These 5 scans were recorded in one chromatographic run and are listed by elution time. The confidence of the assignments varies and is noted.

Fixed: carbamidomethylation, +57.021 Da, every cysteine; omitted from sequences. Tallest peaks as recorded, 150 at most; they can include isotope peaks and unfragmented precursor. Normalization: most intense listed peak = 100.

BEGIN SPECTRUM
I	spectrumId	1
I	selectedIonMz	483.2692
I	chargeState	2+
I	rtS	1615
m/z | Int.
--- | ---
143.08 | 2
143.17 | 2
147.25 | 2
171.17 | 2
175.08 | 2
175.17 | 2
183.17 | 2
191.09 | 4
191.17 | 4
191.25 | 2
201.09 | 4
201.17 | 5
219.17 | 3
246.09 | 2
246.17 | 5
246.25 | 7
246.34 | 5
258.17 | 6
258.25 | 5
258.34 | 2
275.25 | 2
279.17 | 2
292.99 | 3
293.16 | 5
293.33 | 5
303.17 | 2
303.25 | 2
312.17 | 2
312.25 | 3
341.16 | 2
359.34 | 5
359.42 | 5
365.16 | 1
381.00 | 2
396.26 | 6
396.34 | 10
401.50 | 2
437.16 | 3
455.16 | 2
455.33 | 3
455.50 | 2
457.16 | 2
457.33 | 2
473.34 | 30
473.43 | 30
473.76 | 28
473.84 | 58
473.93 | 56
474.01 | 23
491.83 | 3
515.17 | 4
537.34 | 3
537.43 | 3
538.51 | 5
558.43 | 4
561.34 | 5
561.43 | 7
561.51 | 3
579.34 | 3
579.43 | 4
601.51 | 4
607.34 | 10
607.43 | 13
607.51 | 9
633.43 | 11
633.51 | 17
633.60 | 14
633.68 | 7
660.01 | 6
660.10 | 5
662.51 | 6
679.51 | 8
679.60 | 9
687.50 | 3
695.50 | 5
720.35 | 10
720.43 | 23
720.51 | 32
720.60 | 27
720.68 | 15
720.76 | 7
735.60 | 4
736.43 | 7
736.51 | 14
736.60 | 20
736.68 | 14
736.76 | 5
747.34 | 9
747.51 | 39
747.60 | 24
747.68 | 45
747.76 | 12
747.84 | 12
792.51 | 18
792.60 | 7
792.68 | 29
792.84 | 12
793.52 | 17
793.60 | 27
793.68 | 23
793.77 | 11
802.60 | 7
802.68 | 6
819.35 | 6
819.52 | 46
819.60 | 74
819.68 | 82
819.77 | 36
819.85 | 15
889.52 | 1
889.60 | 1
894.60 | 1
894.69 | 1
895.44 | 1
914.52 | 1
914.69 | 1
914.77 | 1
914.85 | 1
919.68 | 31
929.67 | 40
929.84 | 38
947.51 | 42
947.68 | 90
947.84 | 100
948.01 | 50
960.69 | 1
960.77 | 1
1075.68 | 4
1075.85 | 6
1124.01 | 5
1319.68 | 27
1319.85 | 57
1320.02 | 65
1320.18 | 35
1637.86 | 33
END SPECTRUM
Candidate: AFNHHIVK
Confidence: 0.30
Alternatives: nothing close
Ion assignments:
ion	m/z
b(7)	819.68
parent-H2O++	473.84
y(6)	747.68
b(6)	720.51
y(5)	633.51
b(5)	607.43
b(7)-NH3	802.60
y(2)	246.25
y(3)	359.42
b(2)-H2O	201.17
a(2)	191.17
a(5)	579.43
b(2)	219.17
y(1)	147.25

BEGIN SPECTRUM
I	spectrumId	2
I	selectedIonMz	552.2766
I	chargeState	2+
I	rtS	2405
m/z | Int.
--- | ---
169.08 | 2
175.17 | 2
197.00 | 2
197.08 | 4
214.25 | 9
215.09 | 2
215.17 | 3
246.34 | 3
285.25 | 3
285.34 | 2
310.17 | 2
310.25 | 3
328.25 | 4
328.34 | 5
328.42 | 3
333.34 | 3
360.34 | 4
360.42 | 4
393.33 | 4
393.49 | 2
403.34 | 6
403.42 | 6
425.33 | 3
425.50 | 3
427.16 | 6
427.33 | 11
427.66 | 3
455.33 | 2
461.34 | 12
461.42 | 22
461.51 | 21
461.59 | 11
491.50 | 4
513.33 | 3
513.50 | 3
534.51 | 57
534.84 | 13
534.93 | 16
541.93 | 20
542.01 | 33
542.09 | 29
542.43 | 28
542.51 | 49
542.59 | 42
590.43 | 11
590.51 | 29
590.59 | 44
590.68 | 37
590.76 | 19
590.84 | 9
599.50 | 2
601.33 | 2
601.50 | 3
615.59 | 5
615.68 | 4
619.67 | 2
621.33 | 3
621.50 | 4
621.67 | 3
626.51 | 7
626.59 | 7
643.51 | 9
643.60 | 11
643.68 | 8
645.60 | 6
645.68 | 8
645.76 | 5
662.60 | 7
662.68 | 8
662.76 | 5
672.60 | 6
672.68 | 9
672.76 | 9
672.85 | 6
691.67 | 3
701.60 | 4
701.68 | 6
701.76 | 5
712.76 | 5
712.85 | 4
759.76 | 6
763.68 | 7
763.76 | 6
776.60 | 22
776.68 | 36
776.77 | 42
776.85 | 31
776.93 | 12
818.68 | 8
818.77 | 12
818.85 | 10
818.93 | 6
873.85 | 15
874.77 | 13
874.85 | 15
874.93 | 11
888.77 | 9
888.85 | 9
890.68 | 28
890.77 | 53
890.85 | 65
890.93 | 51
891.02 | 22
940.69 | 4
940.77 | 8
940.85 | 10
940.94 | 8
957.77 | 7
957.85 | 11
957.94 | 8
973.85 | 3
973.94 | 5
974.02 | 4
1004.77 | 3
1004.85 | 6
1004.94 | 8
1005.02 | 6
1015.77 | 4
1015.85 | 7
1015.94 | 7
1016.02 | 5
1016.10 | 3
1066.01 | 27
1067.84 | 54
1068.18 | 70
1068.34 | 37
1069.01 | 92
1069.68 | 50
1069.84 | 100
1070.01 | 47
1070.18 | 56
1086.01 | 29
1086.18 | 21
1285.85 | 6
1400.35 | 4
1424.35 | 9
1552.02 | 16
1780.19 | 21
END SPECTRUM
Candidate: VNNWETNVK
Confidence: 0.60
Alternatives: nothing close
Ion assignments:
ion	m/z
y(7)	890.85
y(5)	590.59
y(6)	776.77
y(4)	461.42
b(5)	643.60
b(8)	957.85
b(8)-NH3	940.85
b(2)	214.25
y(8)	1004.94
b(5)-NH3	626.51
y(6)-NH3	759.76
a(5)	615.59
b(3)	328.34
y(3)	360.42
y(2)	246.34

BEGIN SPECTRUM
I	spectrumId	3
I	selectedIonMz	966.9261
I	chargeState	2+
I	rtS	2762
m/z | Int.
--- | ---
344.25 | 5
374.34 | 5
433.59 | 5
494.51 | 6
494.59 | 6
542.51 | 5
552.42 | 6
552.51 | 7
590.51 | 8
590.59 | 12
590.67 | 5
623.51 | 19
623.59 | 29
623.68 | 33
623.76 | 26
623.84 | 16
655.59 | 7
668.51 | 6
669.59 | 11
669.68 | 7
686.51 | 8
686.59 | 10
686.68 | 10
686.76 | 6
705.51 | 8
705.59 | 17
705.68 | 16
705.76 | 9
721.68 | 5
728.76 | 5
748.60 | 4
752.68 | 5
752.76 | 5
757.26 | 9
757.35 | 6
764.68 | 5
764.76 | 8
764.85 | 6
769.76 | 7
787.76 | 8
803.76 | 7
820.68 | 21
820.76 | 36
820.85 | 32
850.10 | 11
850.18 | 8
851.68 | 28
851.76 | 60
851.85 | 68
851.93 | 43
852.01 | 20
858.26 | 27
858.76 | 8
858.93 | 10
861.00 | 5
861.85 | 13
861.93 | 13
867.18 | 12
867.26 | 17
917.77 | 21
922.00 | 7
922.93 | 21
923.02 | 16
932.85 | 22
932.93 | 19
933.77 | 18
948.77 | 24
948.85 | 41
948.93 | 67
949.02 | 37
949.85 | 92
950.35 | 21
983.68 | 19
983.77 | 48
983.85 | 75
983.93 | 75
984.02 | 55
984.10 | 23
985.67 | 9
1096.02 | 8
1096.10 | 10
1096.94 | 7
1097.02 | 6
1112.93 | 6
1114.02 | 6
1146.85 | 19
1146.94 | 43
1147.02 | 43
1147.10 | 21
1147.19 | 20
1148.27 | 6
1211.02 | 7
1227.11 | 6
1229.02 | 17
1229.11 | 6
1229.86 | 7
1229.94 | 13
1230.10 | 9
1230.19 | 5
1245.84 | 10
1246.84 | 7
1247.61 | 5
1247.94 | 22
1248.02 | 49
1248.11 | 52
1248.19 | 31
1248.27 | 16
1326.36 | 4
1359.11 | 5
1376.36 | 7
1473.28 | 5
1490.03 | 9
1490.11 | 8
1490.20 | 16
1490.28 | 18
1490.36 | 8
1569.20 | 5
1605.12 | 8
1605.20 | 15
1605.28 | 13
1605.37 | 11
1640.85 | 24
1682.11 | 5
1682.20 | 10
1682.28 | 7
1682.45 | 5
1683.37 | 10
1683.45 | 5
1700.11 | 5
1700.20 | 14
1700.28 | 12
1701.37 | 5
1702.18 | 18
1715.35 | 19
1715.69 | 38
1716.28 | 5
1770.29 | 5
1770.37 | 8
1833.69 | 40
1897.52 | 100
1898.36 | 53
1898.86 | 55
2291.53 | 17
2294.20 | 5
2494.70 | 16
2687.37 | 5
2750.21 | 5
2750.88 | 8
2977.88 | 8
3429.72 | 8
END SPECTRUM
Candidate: VTQDNQTYYDDENLSK
Confidence: 0.90
Alternatives: nothing close
Formula: C81H121N21O34 | Matched intensity: 15% | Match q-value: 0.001 | Protein: EDD, DegV family domain protein (TS59_0754, A0AAE2EIR6)
Ion assignments:
ion	m/z
y(8)	983.85
y(10)	1248.02
y(9)	1146.94
y(7)	820.76
y(14)-H2O++	858.26
b(8)-H2O	932.85
y(15)++	917.77
y(6)	705.59
y(14)++	867.26
b(14)	1700.20
y(5)	590.59
b(6)-NH3	669.59
b(6)	686.59
y(12)	1490.03
b(7)	787.76
y(13)	1605.12
b(7)-H2O	769.76
b(6)-H2O	668.51
b(14)-H2O	1682.11

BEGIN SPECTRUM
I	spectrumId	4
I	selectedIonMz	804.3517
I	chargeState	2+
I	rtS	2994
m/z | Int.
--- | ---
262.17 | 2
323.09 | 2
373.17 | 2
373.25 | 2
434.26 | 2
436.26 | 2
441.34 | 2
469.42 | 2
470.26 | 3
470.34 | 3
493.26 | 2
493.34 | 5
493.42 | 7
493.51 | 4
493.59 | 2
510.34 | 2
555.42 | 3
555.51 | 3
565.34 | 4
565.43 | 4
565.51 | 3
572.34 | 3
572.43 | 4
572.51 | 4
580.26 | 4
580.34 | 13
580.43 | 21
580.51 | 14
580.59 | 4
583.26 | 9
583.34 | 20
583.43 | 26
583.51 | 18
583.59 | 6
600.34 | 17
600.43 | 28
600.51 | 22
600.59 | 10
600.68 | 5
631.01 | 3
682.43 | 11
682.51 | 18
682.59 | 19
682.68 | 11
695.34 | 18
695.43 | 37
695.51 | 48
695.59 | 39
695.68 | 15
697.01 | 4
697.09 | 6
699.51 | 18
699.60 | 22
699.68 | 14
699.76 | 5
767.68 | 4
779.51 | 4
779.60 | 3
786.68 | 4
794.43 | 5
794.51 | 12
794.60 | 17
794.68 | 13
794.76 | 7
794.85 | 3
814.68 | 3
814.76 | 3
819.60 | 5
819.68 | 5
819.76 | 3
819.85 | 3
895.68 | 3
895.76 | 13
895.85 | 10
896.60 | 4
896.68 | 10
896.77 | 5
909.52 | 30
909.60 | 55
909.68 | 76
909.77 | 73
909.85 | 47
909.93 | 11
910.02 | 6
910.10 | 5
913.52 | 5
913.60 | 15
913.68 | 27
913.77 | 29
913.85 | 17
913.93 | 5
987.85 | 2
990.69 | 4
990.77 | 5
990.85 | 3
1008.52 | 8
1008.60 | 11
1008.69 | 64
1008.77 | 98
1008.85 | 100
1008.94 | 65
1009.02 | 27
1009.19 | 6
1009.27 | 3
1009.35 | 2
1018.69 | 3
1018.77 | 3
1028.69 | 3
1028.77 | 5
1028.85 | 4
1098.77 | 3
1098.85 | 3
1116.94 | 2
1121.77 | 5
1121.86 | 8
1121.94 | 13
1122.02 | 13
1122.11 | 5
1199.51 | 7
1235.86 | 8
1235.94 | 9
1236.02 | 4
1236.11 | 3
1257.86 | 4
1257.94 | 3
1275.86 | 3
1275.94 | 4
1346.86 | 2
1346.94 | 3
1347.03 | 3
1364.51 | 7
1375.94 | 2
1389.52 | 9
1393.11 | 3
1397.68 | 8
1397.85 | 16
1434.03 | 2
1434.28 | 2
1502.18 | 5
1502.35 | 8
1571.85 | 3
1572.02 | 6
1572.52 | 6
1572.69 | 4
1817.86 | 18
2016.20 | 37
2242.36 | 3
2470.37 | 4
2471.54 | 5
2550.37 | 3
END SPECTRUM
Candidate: GGEENIVDVDSCASR
Confidence: 0.90
Alternatives: nothing close
Formula: C62H102N20O28S | Matched intensity: 26% | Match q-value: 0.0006
Ion assignments:
ion	m/z
y(9)	1008.85
y(8)	909.68
y(6)	695.51
b(9)	913.77
b(6)	600.43
b(6)-NH3	583.43
b(7)	699.60
y(5)	580.43
b(7)-NH3	682.59
y(7)	794.60
b(9)-H2O	895.76
y(10)	1121.94
y(11)	1235.94
y(4)	493.42
y(9)-H2O	990.77
b(10)	1028.77
a(6)	572.43
a(8)	786.68
b(12)	1275.94
b(12)-H2O	1257.86
b(8)	814.68
b(5)-NH3	470.26
b(11)-NH3	1098.85
b(5)-H2O	469.42
b(14)	1434.03
b(4)	373.25

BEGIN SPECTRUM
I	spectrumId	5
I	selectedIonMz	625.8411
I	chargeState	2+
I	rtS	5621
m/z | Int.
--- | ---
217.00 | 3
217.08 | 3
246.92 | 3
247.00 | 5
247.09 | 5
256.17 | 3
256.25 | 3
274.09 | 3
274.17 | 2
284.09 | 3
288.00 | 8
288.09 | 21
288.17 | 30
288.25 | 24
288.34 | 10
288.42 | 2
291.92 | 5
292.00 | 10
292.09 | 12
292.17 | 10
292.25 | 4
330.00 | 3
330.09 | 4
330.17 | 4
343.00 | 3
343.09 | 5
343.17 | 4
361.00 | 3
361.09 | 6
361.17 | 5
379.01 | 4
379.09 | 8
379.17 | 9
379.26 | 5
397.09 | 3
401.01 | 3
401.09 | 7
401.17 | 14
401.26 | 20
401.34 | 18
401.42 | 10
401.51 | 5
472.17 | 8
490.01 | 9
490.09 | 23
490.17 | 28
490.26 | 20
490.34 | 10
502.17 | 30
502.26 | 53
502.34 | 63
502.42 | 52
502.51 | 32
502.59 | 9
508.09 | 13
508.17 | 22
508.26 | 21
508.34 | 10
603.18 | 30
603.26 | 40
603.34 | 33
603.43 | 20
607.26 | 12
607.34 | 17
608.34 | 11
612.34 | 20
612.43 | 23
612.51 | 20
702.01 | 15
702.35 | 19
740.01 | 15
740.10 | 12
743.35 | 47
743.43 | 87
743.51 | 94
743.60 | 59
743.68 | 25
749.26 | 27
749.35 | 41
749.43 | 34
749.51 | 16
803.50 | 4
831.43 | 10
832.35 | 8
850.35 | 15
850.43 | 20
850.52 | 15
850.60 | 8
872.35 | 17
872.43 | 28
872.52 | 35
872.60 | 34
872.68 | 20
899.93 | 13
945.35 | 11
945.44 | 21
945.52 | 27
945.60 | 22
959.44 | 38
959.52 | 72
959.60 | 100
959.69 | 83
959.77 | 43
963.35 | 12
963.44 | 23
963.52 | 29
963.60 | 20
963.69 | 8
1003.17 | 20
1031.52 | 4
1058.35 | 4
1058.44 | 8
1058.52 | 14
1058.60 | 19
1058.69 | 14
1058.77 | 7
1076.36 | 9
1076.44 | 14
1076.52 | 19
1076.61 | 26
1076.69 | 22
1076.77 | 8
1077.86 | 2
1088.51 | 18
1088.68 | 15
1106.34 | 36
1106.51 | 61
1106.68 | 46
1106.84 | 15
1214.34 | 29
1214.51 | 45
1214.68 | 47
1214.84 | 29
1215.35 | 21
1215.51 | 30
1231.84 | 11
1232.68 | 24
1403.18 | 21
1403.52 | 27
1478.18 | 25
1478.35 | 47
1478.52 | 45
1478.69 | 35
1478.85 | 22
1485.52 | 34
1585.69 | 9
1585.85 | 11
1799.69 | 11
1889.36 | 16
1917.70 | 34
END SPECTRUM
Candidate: SGFSELQTLLR
Confidence: 0.99
Alternatives: nothing close
Formula: C55H91N15O18 | Matched intensity: 23% | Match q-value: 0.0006 | Protein: Helix-turn-helix domain, rpiR family protein (TS59_0043, A0AAE2EIS9)
Ion assignments:
ion	m/z
y(8)	959.60
y(6)	743.51
y(4)	502.34
y(9)	1106.51
b(7)	749.35
b(6)-H2O	603.26
y(7)	872.52
y(2)	288.17
b(9)	963.52
b(5)-H2O	490.17
b(9)-H2O	945.52
b(10)	1076.61
y(5)-H2O	612.43
b(5)	508.17
y(3)	401.26
b(8)	850.43
b(10)-H2O	1058.60
y(9)-H2O	1088.68
b(3)	292.09
b(4)	379.17
b(4)-H2O	361.09
b(3)-H2O	274.09

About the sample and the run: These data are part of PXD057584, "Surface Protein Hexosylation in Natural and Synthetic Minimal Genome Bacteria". The study's record names Mycoplasmoides genitalium G37 and Mycoplasma mycoides subsp. capri str. GM12. Conditions of this sample: strain: JCVI-Syn3A; material: membrane-enriched cell fraction; genotype: synthetic minimal genome; medium: SP4 medium with 3 mg/mL maltose; time: stationary phase; extract: trypsin/Lys-C digest, C18 cleanup. enzyme=trypsin. The instrument in this experiment was LTQ Orbitrap Velos Pro. Expect fragment mass errors of up to 0.5 m/z.